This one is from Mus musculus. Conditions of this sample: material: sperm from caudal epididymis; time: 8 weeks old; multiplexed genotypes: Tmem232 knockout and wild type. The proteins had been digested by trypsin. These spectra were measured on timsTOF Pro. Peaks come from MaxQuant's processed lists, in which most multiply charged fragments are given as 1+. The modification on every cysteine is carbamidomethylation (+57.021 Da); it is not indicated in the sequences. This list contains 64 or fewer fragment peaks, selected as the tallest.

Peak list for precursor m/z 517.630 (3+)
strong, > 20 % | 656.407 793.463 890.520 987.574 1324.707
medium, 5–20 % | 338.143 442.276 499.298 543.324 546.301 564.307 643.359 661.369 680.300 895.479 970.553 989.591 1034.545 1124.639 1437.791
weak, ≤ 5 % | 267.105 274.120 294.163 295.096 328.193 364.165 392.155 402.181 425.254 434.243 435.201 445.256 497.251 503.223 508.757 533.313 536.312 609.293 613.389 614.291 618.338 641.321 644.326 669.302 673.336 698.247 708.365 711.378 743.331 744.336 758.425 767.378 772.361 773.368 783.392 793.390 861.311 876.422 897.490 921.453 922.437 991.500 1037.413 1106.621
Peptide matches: {"LLAEHPPHLTPGIR": "confident"}
Modified residues: none | Elemental formula: C71H115N21O18 | Theoretical neutral mass: 1549.8729 Da | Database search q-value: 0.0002 | Source protein: Phosphoserine phosphatase (Psph, Q99LS3) | Residues: 79-92 | Taxon: Mus musculus
Ions assigned: 328.193 [y3-NH3] | 338.143 [internal AEH] | 425.254 [y4-NH3] | 435.201 [internal AEHP] | 442.276 [y4] | 445.256 [internal PPHL] | 543.324 [y5] | 546.301 [b5-H2O] | 564.307 [b5] | 618.338 [y11-H2O++] | 643.359 [b6-H2O] | 656.407 [y6] | 661.369 [b6] | 758.425 [b7] | 793.463 [y7] | 890.520 [y8] | 895.479 [b8] | 970.553 [y9-NH3] | 987.574 [y9] | 1106.621 [y10-H2O] | 1124.639 [y10] | 1324.707 [y12] | 1437.791 [y13]